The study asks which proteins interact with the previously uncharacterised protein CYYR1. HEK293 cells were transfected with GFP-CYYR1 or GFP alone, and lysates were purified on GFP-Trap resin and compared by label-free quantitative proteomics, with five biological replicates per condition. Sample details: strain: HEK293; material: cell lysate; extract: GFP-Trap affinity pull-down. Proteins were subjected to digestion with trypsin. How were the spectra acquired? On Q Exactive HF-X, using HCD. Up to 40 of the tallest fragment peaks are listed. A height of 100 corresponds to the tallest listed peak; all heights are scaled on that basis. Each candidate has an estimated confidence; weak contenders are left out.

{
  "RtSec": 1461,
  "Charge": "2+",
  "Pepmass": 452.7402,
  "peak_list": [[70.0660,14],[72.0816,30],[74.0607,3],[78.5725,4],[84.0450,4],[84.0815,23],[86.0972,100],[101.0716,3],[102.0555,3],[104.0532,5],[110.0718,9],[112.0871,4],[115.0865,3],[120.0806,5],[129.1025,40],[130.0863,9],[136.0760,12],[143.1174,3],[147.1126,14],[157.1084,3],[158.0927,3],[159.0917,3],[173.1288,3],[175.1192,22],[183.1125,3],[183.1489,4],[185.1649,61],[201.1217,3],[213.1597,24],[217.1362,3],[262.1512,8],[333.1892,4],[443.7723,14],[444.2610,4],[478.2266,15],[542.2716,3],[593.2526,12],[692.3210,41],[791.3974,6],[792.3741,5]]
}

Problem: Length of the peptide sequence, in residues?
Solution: Length: 8 residues.

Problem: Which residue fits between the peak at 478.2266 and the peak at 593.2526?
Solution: The spacing comes out at 115.0260. That corresponds to aspartate (D), residue mass 115.0269.

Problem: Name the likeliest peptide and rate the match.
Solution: IVVDSESR, confident, 99%

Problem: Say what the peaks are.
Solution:
175.1192: y1
262.1512: y2
478.2266: y4
593.2526: y5
692.3210: y6
791.3974: y7
213.1597: b2
157.1084: y1-H2O
158.0927: y1-NH3
185.1649: a2
72.0816: imm. V
84.0450: imm. E-H2O
86.0972: imm. L/I
102.0555: imm. E
112.0871: imm. R-NH3